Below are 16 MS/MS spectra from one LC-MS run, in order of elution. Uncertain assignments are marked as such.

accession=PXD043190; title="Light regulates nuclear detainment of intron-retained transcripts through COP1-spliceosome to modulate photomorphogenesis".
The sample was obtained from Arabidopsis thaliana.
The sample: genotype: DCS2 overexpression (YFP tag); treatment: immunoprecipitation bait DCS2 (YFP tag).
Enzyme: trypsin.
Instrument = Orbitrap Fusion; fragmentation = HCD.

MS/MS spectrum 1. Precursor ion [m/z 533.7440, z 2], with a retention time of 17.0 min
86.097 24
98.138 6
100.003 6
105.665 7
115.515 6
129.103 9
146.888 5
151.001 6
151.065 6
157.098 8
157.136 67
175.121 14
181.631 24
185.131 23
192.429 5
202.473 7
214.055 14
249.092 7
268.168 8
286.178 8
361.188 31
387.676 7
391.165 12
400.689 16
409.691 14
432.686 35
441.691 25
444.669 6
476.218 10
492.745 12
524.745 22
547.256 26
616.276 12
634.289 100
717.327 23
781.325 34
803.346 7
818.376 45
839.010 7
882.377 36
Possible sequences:
#1 ALTM(+15.99)SADGER (0.99)
Monoisotopic mass: 1065.4761 Da; Neutral mass: 1065.473 Da; Order not shown by the fragments: A1-L2, G8-E9
Fragment matches: 86.10 -> imm(L/I), 157.14 -> a2, 175.12 -> y1, 185.13 -> b2, 249.09 -> TM(+15.99) internal, 268.17 -> b3-H2O, 286.18 -> b3, 361.19 -> y3, 391.17 -> y7++, 409.69 -> y8-CH4SO++, 432.69 -> y8-H2O++, 441.69 -> y8++, 476.22 -> y4, 524.75 -> precursor-H2O++, 547.26 -> y5, 616.28 -> y6-H2O, 634.29 -> y6, 717.33 -> y7-CH4SO, 781.33 -> y7, 818.38 -> y8-CH4SO, 882.38 -> y8

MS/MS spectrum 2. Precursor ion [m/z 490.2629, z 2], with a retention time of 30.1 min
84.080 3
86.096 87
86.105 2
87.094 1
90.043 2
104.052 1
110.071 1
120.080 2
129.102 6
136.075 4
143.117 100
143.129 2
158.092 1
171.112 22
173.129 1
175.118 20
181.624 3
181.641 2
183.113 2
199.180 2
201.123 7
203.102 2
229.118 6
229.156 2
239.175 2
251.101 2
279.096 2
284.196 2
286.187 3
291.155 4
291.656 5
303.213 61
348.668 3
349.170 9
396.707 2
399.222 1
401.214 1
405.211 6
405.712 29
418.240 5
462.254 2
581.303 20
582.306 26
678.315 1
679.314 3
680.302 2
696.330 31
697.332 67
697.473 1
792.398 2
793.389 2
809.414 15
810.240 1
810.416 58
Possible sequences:
#1 GIIDYDKR (0.99)
Monoisotopic mass: 978.5134 Da; Neutral mass: 978.511 Da; Order not shown by the fragments: G1-I2
Fragment matches: 84.08 -> imm(K-NH3), 86.10 -> imm(L/I), 136.08 -> imm(Y), 143.12 -> a2, 158.09 -> y1-NH3, 171.11 -> b2, 175.12 -> y1, 201.12 -> ID-CO internal, 229.12 -> ID internal, 251.10 -> DY-CO internal, 279.10 -> DY internal, 284.20 -> b3, 286.19 -> y2-NH3, 291.16 -> y4++, 303.21 -> y2, 348.67 -> y5++, 399.22 -> b4, 401.21 -> y3-NH3, 405.21 -> y6++, 418.24 -> y3, 581.30 -> y4, 678.32 -> y5-H2O, 696.33 -> y5, 809.41 -> y6

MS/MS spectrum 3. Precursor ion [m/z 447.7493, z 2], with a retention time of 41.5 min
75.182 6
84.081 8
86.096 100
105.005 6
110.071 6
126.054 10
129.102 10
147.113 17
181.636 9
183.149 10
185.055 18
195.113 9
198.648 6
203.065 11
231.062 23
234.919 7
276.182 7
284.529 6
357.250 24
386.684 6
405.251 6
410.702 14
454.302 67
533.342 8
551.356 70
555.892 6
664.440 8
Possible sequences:
#1 DDIPPPIK (0.99)
Monoisotopic mass: 893.4858 Da; Neutral mass: 893.484 Da; Order not shown by the fragments: P6-I7
Fragment matches: 84.08 -> imm(K-NH3), 86.10 -> imm(L/I), 129.10 -> y1-H2O, 147.11 -> y1, 195.11 -> PP internal, 203.07 -> a2, 231.06 -> b2, 276.18 -> y5++, 357.25 -> y3, 405.25 -> IPPP internal, 454.30 -> y4, 551.36 -> y5, 664.44 -> y6

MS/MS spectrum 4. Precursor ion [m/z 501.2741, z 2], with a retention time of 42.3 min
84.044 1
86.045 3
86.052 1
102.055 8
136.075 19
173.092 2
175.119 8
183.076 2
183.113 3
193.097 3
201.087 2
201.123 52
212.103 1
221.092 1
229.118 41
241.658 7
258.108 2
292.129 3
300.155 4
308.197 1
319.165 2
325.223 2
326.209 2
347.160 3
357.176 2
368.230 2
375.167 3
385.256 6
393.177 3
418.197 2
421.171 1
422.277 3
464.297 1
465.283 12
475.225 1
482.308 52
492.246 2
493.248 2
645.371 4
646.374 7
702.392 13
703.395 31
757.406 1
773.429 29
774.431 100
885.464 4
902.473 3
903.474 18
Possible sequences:
#1 VEAGYPPLR (0.99)
Monoisotopic mass: 1000.5342 Da; Neutral mass: 1000.534 Da; Order not shown by the fragments: P7-L8
Fragment matches: 84.04 -> imm(E-H2O), 102.06 -> imm(E), 136.08 -> imm(Y), 173.09 -> EA-CO internal, 175.12 -> y1, 183.08 -> EA-H2O internal, 193.10 -> GY-CO internal, 201.09 -> EA internal, 201.12 -> a2, 221.09 -> GY internal, 229.12 -> b2, 241.66 -> y4++, 258.11 -> EAG internal, 292.13 -> AGY internal, 300.16 -> b3, 308.20 -> PPL internal, 357.18 -> b4, 368.23 -> y3-NH3, 385.26 -> y3, 421.17 -> EAGY internal, 464.30 -> y4-H2O, 465.28 -> y4-NH3, 482.31 -> y4, 645.37 -> y5, 702.39 -> y6, 773.43 -> y7, 902.47 -> y8

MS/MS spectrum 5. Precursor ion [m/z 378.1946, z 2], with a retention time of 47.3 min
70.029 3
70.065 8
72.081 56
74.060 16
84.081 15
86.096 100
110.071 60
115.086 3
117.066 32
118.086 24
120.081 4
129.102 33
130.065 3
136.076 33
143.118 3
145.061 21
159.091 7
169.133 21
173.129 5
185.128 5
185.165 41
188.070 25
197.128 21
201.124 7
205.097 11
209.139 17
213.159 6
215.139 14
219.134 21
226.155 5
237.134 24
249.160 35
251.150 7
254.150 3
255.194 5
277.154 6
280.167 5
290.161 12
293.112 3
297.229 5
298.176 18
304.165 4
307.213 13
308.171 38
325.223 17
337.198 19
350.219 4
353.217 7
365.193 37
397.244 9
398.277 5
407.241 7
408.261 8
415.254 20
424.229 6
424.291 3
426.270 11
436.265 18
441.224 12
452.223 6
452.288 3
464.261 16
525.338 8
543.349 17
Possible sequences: not identified
Neutral mass: 754.375 Da

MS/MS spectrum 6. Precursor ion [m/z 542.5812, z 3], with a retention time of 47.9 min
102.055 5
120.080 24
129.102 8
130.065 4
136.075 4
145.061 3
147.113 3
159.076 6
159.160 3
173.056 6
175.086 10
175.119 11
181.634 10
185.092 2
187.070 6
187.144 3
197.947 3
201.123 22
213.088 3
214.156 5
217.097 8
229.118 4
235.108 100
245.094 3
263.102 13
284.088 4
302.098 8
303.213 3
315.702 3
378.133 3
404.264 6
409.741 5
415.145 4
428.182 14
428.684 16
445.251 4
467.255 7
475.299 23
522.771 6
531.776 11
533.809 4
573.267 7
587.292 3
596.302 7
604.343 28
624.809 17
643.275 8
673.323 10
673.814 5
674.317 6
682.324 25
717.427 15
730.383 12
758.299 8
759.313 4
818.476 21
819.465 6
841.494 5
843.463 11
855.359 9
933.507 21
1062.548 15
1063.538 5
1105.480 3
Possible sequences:
#1 DFDGEEDTLEATKR (0.99)
Monoisotopic mass: 1624.7217 Da; Neutral mass: 1624.722 Da; Order not shown by the fragments: D1-F2
Fragment matches: 102.06 -> imm(E), 120.08 -> imm(F), 145.06 -> DG-CO internal, 159.08 -> GE-CO internal, 173.06 -> DG internal, 175.12 -> y1, 187.07 -> GE internal, 235.11 -> a2, 245.09 -> b2-H2O, 263.10 -> b2, 284.09 -> DGE-H2O internal, 302.10 -> DGE internal, 303.21 -> y2, 378.13 -> b3, 404.26 -> y3, 409.74 -> y7++, 467.26 -> y8++, 475.30 -> y4, 522.77 -> y9-H2O++, 531.78 -> y9++, 587.29 -> y10-H2O++, 596.30 -> y10++, 604.34 -> y5, 624.81 -> y11++, 673.32 -> y12-H2O++, 673.81 -> y12-NH3++, 674.32 -> y12-NH3++ isotope, 682.32 -> y12++, 717.43 -> y6, 818.48 -> y7, 933.51 -> y8, 1062.55 -> y9

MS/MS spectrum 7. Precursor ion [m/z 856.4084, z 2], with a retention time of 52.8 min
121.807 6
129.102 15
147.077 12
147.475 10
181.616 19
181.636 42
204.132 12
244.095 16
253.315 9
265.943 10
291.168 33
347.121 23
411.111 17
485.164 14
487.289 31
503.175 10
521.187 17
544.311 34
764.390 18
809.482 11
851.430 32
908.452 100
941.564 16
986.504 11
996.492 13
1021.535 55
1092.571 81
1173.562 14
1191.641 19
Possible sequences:
#1 SSSSGDVALGSGYGPVSGK (0.99)
Monoisotopic mass: 1710.8061 Da; Neutral mass: 1710.802 Da; Order not shown by the fragments: S1-D6, G12-Y13, P15-V16, G18-K19
Fragment matches: 129.10 -> y1-H2O, 147.08 -> a2, 204.13 -> y2, 244.10 -> b3-H2O, 291.17 -> y3, 347.12 -> SSGD internal, 487.29 -> y5, 503.18 -> b6-H2O, 521.19 -> b6, 544.31 -> y6, 764.39 -> y8, 851.43 -> y9, 908.45 -> y10, 1021.54 -> y11, 1092.57 -> y12, 1191.64 -> y13

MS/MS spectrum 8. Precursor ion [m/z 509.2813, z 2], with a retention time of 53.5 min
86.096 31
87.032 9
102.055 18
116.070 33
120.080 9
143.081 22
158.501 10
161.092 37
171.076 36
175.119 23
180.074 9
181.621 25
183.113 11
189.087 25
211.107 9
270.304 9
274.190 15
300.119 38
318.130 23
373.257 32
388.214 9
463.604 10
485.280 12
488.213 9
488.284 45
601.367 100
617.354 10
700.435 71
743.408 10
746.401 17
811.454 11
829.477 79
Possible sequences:
#1 TSEVILAER (0.99)
Monoisotopic mass: 1016.5502 Da; Neutral mass: 1016.548 Da; Order not shown by the fragments: T1-S2, L6-E8
Fragment matches: 86.10 -> imm(L/I), 102.06 -> imm(E), 161.09 -> a2, 171.08 -> b2-H2O, 175.12 -> y1, 189.09 -> b2, 300.12 -> b3-H2O, 318.13 -> b3, 488.28 -> y4, 601.37 -> y5, 700.44 -> y6, 829.48 -> y7

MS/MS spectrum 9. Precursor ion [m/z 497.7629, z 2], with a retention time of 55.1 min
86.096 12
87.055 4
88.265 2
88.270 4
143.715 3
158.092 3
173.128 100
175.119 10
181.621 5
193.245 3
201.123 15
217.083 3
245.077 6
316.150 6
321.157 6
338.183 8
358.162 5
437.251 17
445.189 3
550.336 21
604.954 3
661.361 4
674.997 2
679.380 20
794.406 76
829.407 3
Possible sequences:
#1 SLDEIVYR (0.99)
Monoisotopic mass: 993.5131 Da; Neutral mass: 993.511 Da; Order not shown by the fragments: S1-L2
Fragment matches: 86.10 -> imm(L/I), 158.09 -> y1-NH3, 173.13 -> a2, 175.12 -> y1, 201.12 -> b2, 217.08 -> DE-CO internal, 245.08 -> DE internal, 316.15 -> b3, 321.16 -> y2-NH3, 338.18 -> y2, 358.16 -> LDE internal, 437.25 -> y3, 445.19 -> b4, 550.34 -> y4, 661.36 -> y5-H2O, 679.38 -> y5, 794.41 -> y6

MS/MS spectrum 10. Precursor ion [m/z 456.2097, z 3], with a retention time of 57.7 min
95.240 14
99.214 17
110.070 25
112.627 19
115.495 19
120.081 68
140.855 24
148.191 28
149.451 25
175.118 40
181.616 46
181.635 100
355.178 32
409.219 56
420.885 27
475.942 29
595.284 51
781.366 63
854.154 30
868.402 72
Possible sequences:
#1 VFDHSWADAYR (0.99)
Monoisotopic mass: 1365.6102 Da; Neutral mass: 1365.607 Da; Order not shown by the fragments: V1-H4, A7-D8, A9-Y10
Fragment matches: 110.07 -> imm(H), 120.08 -> imm(F), 175.12 -> y1, 409.22 -> y3, 595.28 -> y5, 781.37 -> y6, 868.40 -> y7

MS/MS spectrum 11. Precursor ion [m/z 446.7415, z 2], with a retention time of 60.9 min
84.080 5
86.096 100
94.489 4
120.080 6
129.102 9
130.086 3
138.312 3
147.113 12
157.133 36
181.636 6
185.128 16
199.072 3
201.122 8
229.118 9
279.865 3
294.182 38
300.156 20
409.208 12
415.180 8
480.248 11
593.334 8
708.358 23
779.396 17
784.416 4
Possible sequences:
#1 LADLADFK (0.99)
Monoisotopic mass: 891.4702 Da; Neutral mass: 891.468 Da; Order not shown by the fragments: none
Fragment matches: 84.08 -> imm(K-NH3), 86.10 -> imm(L/I), 120.08 -> imm(F), 129.10 -> y1-H2O, 130.09 -> y1-NH3, 147.11 -> y1, 157.13 -> a2, 185.13 -> b2, 201.12 -> DL-CO internal, 229.12 -> DL internal, 294.18 -> y2, 300.16 -> b3, 409.21 -> y3, 480.25 -> y4, 593.33 -> y5, 708.36 -> y6, 779.40 -> y7

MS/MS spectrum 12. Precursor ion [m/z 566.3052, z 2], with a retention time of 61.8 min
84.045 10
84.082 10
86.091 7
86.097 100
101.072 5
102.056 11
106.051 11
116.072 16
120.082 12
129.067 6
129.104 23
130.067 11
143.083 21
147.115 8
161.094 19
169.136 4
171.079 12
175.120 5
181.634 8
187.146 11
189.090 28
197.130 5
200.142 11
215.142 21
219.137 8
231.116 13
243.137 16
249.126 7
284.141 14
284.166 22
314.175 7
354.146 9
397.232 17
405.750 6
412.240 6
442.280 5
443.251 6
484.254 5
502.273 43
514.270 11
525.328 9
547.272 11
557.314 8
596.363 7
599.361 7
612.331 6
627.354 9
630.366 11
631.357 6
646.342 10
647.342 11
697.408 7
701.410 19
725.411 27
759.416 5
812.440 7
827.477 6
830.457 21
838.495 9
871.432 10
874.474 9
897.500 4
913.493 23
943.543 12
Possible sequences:
#1 STLEAKPWIS (0.99)
Monoisotopic mass: 1130.5972 Da; Neutral mass: 1130.596 Da; Order not shown by the fragments: S1-T2, P7-W8
Fragment matches: 84.05 -> imm(E-H2O), 84.08 -> imm(K-NH3), 86.10 -> imm(L/I), 102.06 -> imm(E), 106.05 -> y1, 161.09 -> a2, 171.08 -> b2-H2O, 187.15 -> TL-CO internal, 189.09 -> b2, 197.13 -> TL-H2O internal, 200.14 -> AK internal, 215.14 -> TL internal, 219.14 -> y2, 243.14 -> LE internal, 284.17 -> b3-H2O, 314.18 -> LEA internal, 397.23 -> PWI internal, 412.24 -> KPW internal, 484.25 -> b5-H2O, 502.27 -> y4, 525.33 -> KPWI internal, 557.31 -> precursor-H2O++, 630.37 -> y5, 701.41 -> y6, 812.44 -> y7-H2O, 830.46 -> y7, 913.49 -> b8, 943.54 -> y8

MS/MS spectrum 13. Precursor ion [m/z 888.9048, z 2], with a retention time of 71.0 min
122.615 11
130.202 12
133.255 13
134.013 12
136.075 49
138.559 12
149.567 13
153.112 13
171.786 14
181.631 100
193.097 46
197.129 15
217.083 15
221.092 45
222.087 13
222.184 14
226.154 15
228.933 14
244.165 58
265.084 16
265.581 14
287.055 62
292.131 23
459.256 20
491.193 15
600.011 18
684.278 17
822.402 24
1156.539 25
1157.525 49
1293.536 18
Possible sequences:
#1 GYASELGNYAEYSGAPK (0.90)
Monoisotopic mass: 1775.8002 Da; Neutral mass: 1775.795 Da; Order not shown by the fragments: G1-Y2, S4-L6, G7-Y9, A10-Y12, S13-A15, P16-K17
Fragment matches: 136.08 -> imm(Y), 193.10 -> a2, 221.09 -> b2, 226.15 -> y2-H2O, 244.17 -> y2, 292.13 -> b3, 459.26 -> y5, 822.40 -> y8, 1156.54 -> y11

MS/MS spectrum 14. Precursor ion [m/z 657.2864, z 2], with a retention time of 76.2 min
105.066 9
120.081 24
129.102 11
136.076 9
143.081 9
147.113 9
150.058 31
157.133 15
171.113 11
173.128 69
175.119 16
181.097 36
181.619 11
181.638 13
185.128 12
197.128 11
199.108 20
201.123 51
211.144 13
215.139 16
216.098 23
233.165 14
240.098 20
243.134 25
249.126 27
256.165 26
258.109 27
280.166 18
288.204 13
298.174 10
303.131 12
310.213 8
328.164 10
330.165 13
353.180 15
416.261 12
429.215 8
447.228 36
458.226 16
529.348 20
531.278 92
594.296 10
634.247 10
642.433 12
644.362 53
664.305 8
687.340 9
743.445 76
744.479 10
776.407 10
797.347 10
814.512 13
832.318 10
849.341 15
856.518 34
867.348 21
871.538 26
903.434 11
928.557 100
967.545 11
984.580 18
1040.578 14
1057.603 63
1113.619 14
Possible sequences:
#1 SQSSNDTFPTVM (0.90)
Monoisotopic mass: 1312.5605 Da; Neutral mass: 1312.558 Da; Order not shown by the fragments: S1-Q2, S4-T7, P9-T10
Fragment matches: 120.08 -> imm(F), 150.06 -> y1, 216.10 -> b2, 249.13 -> y2, 303.13 -> b3, 429.22 -> y4-H2O, 447.23 -> y4, 594.30 -> y5, 849.34 -> b8-H2O, 867.35 -> b8

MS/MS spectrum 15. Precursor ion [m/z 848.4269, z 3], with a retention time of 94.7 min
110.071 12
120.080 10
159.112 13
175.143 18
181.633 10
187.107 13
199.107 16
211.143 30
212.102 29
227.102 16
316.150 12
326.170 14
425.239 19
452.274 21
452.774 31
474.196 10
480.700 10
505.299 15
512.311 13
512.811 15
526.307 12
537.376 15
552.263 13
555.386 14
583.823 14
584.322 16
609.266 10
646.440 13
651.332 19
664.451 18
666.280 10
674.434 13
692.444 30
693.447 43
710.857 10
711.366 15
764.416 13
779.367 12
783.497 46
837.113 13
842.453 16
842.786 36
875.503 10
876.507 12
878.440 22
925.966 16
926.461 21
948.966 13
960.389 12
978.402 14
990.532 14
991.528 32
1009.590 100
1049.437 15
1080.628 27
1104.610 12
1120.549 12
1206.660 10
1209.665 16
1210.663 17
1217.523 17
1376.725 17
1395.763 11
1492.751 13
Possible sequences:
#1 SSDSGSTSPTAAVSVEAPEPVEVIVK (0.90)
Monoisotopic mass: 2542.2650 Da; Neutral mass: 2542.259 Da; Order not shown by the fragments: S1-A11, S14-V15, P18-E19, P20-K26
Fragment matches: 316.15 -> SVE internal, 326.17 -> EPV internal, 425.24 -> PVEV internal, 505.30 -> y9++, 552.26 -> PEPVE internal, 651.33 -> PEPVEV internal, 783.50 -> y7, 960.39 -> b11-H2O, 978.40 -> b11, 1009.59 -> y9, 1049.44 -> b12, 1080.63 -> y10, 1209.67 -> y11, 1210.66 -> y11 isotope, 1217.52 -> b14-H2O, 1395.76 -> y13

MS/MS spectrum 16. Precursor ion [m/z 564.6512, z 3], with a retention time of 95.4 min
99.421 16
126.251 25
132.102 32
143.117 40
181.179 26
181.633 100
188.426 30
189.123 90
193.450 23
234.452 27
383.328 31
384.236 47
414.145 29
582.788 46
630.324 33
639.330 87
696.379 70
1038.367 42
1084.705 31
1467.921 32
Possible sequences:
#1 NRIPQSPQENLILGL (0.90)
Monoisotopic mass: 1690.9366 Da; Neutral mass: 1690.932 Da; Order not shown by the fragments: N1-I3, P4-S6, P7-N10
Fragment matches: 132.10 -> y1, 189.12 -> y2, 384.24 -> b3, 582.79 -> b10++, 630.32 -> b11-H2O++, 639.33 -> b11++, 696.38 -> b6